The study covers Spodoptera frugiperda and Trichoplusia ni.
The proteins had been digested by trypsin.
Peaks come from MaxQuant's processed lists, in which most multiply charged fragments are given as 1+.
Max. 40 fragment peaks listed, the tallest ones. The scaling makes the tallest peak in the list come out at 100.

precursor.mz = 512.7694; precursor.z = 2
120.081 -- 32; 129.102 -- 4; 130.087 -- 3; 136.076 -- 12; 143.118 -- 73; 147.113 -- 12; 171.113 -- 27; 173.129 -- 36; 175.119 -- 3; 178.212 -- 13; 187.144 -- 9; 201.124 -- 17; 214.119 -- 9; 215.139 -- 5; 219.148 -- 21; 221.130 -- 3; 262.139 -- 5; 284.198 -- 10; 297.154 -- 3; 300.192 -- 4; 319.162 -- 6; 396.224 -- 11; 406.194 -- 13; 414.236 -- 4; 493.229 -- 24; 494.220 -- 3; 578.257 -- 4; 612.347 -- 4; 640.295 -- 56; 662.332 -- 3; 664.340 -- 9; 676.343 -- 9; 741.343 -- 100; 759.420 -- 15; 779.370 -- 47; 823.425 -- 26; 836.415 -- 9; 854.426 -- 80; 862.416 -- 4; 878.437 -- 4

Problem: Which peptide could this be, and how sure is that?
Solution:
  GILTFSSGDK (99%)

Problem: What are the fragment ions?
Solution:
- 147.113: y1
- 262.139: y2
- 319.162: y3
- 406.194: y4
- 493.229: y5
- 640.295: y6
- 741.343: y7
- 854.426: y8
- 171.113: b2
- 284.198: b3
- 129.102: y1-H2O
- 130.087: y1-NH3
- 836.415: y8-H2O
- 143.118: a2
- 187.144: internal-LT-CO
- 215.139: internal-LT
- 120.081: Imm-F

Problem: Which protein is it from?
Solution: Alsin (LOC118281855, A0A9R0DRZ3, Spodoptera frugiperda), residues 1164 to 1173; the same sequence is also encoded elsewhere (other genes: 2).

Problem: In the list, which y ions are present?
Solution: y1, y2, y3, y4, y5, y6, y7 and y8.

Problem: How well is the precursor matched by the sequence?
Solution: The mass error is +0.6 ppm, as the calculated m/z is 512.7691.